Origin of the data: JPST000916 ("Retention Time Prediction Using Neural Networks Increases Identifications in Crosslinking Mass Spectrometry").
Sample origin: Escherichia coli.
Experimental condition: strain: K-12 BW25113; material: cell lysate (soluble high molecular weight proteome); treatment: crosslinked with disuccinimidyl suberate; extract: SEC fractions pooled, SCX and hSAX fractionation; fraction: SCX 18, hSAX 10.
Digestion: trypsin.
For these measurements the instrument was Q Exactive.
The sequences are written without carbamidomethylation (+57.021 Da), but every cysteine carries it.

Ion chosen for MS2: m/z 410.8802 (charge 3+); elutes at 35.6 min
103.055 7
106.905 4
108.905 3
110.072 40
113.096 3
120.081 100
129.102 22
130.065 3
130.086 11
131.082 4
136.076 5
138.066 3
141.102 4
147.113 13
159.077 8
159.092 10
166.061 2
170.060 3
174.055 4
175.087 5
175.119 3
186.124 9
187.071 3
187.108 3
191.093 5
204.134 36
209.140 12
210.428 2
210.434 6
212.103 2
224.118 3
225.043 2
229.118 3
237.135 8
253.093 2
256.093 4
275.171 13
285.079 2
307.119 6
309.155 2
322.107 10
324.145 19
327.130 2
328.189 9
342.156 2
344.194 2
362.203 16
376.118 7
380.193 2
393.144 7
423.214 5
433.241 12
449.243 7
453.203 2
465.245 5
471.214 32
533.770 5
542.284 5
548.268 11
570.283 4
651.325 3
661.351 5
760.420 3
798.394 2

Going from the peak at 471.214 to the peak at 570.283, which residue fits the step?
The two peaks differ by 99.069; this matches valine (V), residue mass 99.068.

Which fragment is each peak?
  147.113 y1 +K
  204.134 y2 +G
  275.171 y3 +A
  362.203 y4 +S
  433.241 y5 +A
  548.268 y6 +D
  661.351 y7 +L
  760.420 y8 +V
  449.243 y9++ +H
  542.284 y10++ +W
  471.214 b3 +FWH
  570.283 b4 +V
  798.394 b6 +LD
  129.102 y1-H2O
  130.086 y1-NH3
  186.124 y2-H2O
  187.108 y2-NH3
  344.194 y4-H2O
  533.770 y10-NH3++
  453.203 b3-H2O
  131.082 internal AS-CO
  159.077 internal AS
  187.071 internal DA
  209.140 internal HV-CO
  229.118 internal LD
  237.135 internal HV
  324.145 internal WH
  328.189 internal VLD
  423.214 internal WHV
  465.245 internal HVLD
  110.072 imm(H)
  120.081 imm(F)
  159.092 imm(W)

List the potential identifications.
FWHVLDASAGK
ID confidence: 0.99

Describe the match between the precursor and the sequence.
With a calculated m/z of 410.8804, the error comes to -0.4 ppm.